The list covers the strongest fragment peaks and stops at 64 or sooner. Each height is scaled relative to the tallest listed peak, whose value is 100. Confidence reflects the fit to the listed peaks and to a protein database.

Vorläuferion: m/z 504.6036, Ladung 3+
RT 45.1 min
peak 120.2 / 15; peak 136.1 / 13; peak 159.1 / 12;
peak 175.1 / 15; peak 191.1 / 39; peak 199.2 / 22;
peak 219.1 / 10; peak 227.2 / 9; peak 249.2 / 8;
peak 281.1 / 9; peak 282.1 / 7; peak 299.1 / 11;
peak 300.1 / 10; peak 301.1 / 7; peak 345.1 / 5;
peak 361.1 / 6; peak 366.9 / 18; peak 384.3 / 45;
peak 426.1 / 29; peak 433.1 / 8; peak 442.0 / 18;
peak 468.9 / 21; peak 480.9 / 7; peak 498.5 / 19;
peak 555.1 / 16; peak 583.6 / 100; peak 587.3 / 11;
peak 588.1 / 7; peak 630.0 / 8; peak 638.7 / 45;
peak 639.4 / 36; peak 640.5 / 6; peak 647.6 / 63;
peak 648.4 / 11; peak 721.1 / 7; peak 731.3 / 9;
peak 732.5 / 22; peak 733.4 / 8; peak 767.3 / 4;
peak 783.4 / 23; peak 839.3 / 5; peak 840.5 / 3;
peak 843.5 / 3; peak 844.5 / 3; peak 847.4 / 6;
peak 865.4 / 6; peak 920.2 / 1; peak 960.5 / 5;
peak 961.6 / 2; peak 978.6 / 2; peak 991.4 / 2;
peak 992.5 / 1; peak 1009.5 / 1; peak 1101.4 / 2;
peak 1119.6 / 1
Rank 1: AFQGLLDSYSVRR
Certainty: near certain, 99%
Next best: none close
PTMs: none
Monoisotopic mass: 1510.7892 Da
Matched intensity: 47%
Bond coverage: 7 of 12
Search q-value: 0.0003
Source protein: Nicotinate phosphoribosyltransferase (Naprt, Q8CC86)
Measured neutral mass: 1510.789 Da
Peaks accounted for: 120.2 is immonium F | 136.1 is immonium Y | 175.1 is y1 | 191.1 is a2 | 219.1 is b2 | 384.3 is y6(2+) | 442.0 is y7(2+) | 498.5 is y8(2+) or b9(2+) | 555.1 is y9(2+) | 583.6 is y10(2+) | 647.6 is y11(2+) | 721.1 is y12(2+) | 767.3 is y6 | 865.4 is y7-NH3

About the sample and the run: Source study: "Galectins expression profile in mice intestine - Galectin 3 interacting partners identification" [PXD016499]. The biological material was derived from Mus musculus. Experimental condition: strain: C57BL/6; material: jejunum enterocytes. Protein digestion was performed with trypsin. The experiment used HCD for fragmentation. MS2 resolution: low (0.5 m/z tolerance).